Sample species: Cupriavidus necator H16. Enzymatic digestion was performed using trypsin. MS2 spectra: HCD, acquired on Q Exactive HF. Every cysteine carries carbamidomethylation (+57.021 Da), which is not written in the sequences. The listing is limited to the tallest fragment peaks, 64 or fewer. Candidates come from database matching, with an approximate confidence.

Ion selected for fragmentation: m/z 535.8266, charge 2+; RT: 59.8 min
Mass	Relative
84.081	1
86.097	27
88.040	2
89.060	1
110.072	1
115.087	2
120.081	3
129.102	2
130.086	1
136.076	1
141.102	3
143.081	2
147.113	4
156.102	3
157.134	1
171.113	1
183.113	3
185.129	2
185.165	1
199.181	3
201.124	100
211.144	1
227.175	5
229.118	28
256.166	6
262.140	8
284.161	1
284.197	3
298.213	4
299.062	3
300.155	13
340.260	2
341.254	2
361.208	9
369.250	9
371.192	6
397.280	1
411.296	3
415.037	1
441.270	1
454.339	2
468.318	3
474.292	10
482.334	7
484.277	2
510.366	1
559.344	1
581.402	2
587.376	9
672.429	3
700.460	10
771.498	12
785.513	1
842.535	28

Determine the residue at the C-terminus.
K, lysine.

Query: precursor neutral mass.
Multiplying (m/z − 1.00728) by 2 gives a neutral mass of 1069.639 Da.

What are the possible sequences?
DIAALLLVDK [99%]

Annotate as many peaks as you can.
147.113 y1
262.140 y2
361.208 y3
474.292 y4
587.376 y5
700.460 y6
771.498 y7
842.535 y8
229.118 b2
300.155 b3
371.192 b4
484.277 b5
129.102 y1-H2O
130.086 y1-NH3
88.040 a1
201.124 a2
115.087 int AA-CO
143.081 int AA
157.134 int IA-CO
185.129 int IA
199.181 int LL-CO
227.175 int LL
256.166 int IAA
298.213 int ALL
340.260 int LLL
369.250 int IAAL
411.296 int ALLL
441.270 int LLVD
84.081 Imm-K-NH3
86.097 Imm-L/I

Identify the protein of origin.
Protein CbxX, chromosomal (cbxXC, P40118), residues 56 to 65; the same sequence is also encoded elsewhere (other genes: 1).

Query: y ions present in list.
y1, y2, y3, y4, y5, y6, y7 and y8.

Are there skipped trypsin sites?
Missed cleavages: none.